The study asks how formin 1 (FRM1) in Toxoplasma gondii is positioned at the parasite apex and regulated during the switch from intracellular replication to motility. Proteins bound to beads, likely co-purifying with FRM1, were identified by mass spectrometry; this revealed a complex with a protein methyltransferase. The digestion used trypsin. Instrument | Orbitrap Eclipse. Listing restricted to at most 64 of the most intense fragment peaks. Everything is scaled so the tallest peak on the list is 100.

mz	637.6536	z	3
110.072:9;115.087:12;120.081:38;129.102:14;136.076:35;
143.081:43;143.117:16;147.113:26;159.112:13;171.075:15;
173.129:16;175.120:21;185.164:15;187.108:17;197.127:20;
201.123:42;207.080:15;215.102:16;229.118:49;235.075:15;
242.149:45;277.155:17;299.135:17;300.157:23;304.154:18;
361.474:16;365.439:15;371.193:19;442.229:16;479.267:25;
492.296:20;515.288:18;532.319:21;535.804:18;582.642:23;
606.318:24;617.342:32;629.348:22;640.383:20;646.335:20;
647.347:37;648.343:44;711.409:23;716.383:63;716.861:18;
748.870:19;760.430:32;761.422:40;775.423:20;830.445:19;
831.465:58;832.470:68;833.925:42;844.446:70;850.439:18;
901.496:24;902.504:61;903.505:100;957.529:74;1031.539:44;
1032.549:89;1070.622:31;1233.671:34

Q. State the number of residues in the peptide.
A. 16 residues.

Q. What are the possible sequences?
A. M[+15.9949]SQTDVYLLQSHGLFR - confident

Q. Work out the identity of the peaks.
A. 110.072 [immonium H]; 120.081 [immonium F]; 136.076 [immonium Y]; 171.075 [b(2)-CH4SO]; 175.120 [y(1)]; 207.080 [a(2)]; 235.075 [b(2)]; 299.135 [b(3)-CH4SO]; 479.267 [y(8)^2]; 492.296 [y(4)]; 535.804 [y(9)^2]; 617.342 [y(10)^2]; 629.348 [y(5)]; 716.383 [y(6)]; 830.445 [y(14)-NH3^2]; 844.446 [y(7)]; 957.529 [y(8)]; 1070.622 [y(9)]; 1233.671 [y(10)]
Apparently also in the isolation window: AAVEAALDALAEK, 2+, precursor 636.34. Ions: 143.081 [b(2)]; 147.113 [y(1)]; 242.149 [b(3)]; 371.193 [b(4)]; 442.229 [b(5)]; 901.496 [y(9)]